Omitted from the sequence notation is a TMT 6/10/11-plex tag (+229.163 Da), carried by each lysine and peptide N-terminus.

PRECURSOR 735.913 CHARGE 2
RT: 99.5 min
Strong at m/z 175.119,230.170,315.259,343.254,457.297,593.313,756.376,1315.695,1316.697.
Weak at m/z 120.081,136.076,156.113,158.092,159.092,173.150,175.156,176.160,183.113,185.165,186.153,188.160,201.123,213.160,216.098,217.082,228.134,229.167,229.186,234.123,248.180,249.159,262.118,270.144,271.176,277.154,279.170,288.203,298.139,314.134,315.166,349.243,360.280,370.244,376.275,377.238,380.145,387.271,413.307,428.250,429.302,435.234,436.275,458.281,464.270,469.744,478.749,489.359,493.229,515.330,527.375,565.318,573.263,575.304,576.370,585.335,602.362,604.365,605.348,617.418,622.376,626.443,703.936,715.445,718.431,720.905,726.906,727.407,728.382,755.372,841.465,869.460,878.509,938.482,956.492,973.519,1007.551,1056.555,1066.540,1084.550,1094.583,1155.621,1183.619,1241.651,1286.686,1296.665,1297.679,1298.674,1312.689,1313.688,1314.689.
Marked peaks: y1 +R at 175.119, y2 +I at 288.203, y3 +V at 387.271, y4 +Q at 515.330, y5 +S at 602.362, y6 +I at 715.445, y7 +Y at 878.509, y8 +E at 1007.551, y9 +S at 1094.583, b1 +F at 377.238, b2 +S at 464.270, b3 +E at 593.313, b4 +Y at 756.376, b5 +I at 869.460, b6 +S at 956.492, b7 +Q at 1084.550, b8 +V at 1183.619, y1-NH3 at 158.092, y2-NH3 at 271.176, y3-NH3 at 370.244, y5-NH3 at 585.335, b3-H2O at 575.304, b6-H2O at 938.482, b7-H2O at 1066.540, a1 at 349.243, a2 at 436.275, a3 at 565.318, a4 at 728.382, a5 at 841.465, a7 at 1056.555, a8 at 1155.621, p-H2O(2+) at 726.906, internal-SQV at 315.166, internal-SEY at 380.145, internal-ISQV at 428.250, internal-SEYI at 493.229, imm(F) at 120.081, imm(Y) at 136.076, tag ion at 230.170, p-H2O(2+) M+1 at 727.407
Interpretation: FSEYISQVIR
Conf.: secure
Modifications: only the fixed ones; Elemental formula: C65[13C]4H108N15[15N]O19; Calculated monoisotopic mass: 1469.8081 Da; Share of listed intensity explained: 51%; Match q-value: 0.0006; Neutral mass: 1469.811 Da

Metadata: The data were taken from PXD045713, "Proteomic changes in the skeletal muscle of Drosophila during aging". The sample was sourced from Drosophila melanogaster. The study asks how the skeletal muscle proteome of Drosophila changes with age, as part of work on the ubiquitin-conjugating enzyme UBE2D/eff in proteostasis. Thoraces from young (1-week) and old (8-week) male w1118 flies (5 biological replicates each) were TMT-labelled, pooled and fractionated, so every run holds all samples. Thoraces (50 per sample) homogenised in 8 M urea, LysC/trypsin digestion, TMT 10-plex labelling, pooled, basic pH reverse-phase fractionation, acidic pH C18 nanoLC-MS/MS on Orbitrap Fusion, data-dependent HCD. Conditions of this sample: run type: fraction series; strain: w1118; material: thorax (skeletal muscle), male; mixed conditions: age 1 week and 8 weeks; fraction: 7. The peptides come from proteins digested with trypsin. The instrument was Orbitrap Fusion, and the fragmentation method was HCD.